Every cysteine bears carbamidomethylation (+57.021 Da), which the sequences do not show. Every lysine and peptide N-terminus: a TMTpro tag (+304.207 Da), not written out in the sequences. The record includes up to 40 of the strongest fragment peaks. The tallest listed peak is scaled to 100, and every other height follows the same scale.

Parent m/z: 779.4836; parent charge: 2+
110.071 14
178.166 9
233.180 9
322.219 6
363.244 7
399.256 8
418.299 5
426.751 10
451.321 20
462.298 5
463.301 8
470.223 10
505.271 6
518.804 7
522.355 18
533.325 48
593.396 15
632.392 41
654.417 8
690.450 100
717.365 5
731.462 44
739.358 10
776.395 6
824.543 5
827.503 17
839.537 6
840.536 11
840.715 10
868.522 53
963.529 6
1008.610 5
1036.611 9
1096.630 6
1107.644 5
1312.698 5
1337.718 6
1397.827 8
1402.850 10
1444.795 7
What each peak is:
690.450: y4
868.522: b5
533.325: b2
731.462: b4
632.392: b3
451.321: y1
522.355: y2
827.503: y5
593.396: y3
110.071: imm(H)
1036.611: b7
518.804: b7++
1107.644: b8
418.299: b1
1008.610: y7-NH3
Match: LDVVHPAAK
Certainty: firm, 99%
Molecular formula: C59[13C]14H122N14[15N]4O18
Monoisotopic mass: 1556.9536 Da
Explained intensity: 68%
Cleavages seen: 8 of 8
Protein match: T-complex protein 1 subunit eta (CCT7, Q99832)
Location: 69-77
Precursor neutral mass: 1556.953 Da
Order not fixed by the main ion series: none

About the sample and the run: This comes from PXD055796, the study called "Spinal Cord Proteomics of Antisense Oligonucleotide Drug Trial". The sample was prepared from Homo sapiens. The sample: run type: fraction series; material: spinal cord tissue; extract: high-pH reversed-phase peptide fraction; fraction: 05. Digestion was done with trypsin. The instrument in this experiment was Orbitrap Astral; ions were fragmented by HCD.